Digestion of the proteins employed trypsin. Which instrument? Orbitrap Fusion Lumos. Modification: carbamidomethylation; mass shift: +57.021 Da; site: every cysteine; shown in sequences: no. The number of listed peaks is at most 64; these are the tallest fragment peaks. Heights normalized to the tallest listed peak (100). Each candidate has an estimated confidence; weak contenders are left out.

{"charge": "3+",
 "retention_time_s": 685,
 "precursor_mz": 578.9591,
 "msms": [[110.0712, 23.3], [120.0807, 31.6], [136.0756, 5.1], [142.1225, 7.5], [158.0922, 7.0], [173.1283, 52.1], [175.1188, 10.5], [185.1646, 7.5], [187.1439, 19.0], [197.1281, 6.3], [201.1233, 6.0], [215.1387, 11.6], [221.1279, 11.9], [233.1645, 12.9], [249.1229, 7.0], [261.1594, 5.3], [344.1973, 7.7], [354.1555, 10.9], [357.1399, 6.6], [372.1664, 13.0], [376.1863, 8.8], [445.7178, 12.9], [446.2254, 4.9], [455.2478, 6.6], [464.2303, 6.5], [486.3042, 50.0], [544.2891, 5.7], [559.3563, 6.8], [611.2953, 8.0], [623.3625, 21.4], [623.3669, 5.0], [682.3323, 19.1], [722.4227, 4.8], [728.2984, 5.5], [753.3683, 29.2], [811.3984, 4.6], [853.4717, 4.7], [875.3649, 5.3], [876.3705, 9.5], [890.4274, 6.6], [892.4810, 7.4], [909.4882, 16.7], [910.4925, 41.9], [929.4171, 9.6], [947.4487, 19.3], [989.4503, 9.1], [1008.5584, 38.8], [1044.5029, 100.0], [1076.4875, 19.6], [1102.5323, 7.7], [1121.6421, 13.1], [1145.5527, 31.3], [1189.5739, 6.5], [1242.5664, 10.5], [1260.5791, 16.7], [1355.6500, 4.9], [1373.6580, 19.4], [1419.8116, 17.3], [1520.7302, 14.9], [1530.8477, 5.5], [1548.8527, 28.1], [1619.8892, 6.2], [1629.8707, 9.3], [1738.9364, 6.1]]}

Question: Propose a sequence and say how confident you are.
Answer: ITFLDTPGHAAFSAMR (0.99)

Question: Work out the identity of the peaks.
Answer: 175.1188 = y1, 464.2303 = y4, 611.2953 = y5, 682.3323 = y6, 753.3683 = y7, 890.4274 = y8, 445.7178 = y8++, 947.4487 = y9, 1044.5029 = y10, 1145.5527 = y11, 1260.5791 = y12, 1373.6580 = y13, 1520.7302 = y14, 811.3984 = y15++, 215.1387 = b2, 158.0922 = y1-NH3, 1242.5664 = y12-H2O, 1355.6500 = y13-H2O, 197.1281 = b2-H2O, 344.1973 = b3-H2O, 187.1439 = a2, 221.1279 = int TF-CO, 233.1645 = int FL-CO, 249.1229 = int TF, 261.1594 = int FL, 376.1863 = int FLD, 110.0712 = immonium H, 120.0807 = immonium F
Further peaks fit a co-eluting peptide: NAEVRPPFTYASLIR, 3+, precursor 578.65. Ions: 559.3563 = y5, 722.4227 = y6, 1419.8116 = y12, 1548.8527 = y13, 1619.8892 = y14